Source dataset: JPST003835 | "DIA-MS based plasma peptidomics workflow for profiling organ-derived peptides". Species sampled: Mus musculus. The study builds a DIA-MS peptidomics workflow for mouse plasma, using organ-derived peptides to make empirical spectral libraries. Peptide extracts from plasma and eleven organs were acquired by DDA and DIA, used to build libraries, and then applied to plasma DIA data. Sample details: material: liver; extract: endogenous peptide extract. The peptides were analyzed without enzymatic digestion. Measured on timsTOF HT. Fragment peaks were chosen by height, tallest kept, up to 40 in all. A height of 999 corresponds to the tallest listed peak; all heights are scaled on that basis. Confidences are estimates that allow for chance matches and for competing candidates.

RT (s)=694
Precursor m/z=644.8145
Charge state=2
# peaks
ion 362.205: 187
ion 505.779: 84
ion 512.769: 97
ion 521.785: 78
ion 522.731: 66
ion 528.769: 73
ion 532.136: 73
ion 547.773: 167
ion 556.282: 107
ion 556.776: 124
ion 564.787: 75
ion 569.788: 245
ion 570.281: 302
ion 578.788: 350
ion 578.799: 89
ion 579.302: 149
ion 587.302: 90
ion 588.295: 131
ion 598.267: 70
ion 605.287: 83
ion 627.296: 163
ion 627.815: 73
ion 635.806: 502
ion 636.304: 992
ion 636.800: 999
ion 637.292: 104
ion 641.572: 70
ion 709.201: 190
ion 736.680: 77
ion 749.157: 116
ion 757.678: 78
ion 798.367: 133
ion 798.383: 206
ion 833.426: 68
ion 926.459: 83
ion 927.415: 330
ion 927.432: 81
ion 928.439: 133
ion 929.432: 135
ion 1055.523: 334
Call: DYYRSLEKTN (99%)
Molecular formula: C56H85N15O20
Error: +3.8 ppm
Share of listed intensity explained: 58%
Bonds covered: 6 of 9
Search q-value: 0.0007
Stretches of unproven order: Y2-R4, S5-L6
Interpreted peaks: 362.21 y3; 569.79 b9-18^2+; 570.28 b9-17^2+; 578.79 b9^2+; 587.30 y9^2+; 598.27 b4; 635.81 precursor-18^2+; 636.30 precursor-17^2+; 636.80 precursor-17^2+ isotope; 798.38 b6; 927.43 b7; 1055.52 b8